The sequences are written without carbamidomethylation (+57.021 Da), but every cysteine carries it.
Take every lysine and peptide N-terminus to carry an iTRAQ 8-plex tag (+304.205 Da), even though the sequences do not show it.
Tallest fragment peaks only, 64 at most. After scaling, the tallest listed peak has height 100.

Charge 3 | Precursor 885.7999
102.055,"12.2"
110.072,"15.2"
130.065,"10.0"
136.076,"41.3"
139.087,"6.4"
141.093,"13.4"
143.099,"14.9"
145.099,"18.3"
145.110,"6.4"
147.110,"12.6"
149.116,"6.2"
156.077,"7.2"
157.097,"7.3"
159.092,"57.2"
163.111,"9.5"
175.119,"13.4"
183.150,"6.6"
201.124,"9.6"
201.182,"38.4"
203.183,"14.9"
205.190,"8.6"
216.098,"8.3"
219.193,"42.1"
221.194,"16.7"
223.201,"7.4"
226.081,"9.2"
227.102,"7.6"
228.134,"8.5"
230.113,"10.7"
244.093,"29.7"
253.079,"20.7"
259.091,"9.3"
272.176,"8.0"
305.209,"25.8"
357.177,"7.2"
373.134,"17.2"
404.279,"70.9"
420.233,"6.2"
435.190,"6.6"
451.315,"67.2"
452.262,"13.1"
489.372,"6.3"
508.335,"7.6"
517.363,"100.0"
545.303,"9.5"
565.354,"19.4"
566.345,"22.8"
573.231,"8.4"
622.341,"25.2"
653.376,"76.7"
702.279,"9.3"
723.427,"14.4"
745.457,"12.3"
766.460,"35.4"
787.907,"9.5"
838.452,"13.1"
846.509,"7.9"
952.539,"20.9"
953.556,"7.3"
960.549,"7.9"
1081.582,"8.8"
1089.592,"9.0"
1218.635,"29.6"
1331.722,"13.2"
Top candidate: VLPMTNEEINEEWLSDK
Confidence: high
Competing matches: none
Modified residues: only the fixed ones
Elemental formula: C103[13C]14H187N27[15N]2O38S
Share of listed intensity explained: 56%
Bonds covered: 14 of 16
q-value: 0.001
Species: Penaeus vannamei
Neutral mass: 2654.378 Da
Order taken from the database: P3-M4, N10-E11
Assigned peaks: Imm-E = 102.06; Imm-W = 159.09; int. LS = 201.12; int. TN = 216.10; int. NE-H2O = 226.08; int. IN = 228.13; int. NE = 244.09; int. EE = 259.09; int. EIN = 357.18; int. NEE = 373.13; b1 = 404.28; y1 = 451.32; a2 = 489.37; b2 = 517.36; y2 = 566.35; int. PMTNE = 573.23; y3 = 653.38; int. PMTNEE = 702.28; b4 = 745.46; y4 = 766.46; b5 = 846.51; y5 = 952.54; b6 = 960.55; y6 = 1081.58; b7 = 1089.59; b8 = 1218.64; b9 = 1331.72

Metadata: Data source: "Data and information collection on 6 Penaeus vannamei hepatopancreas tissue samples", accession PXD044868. Sample species: Penaeus vannamei. Experimental condition: material: hepatopancreas; treatment: white spot syndrome virus infection; time: 12 h post infection. The protease here was trypsin. The instrument was Q Exactive HF.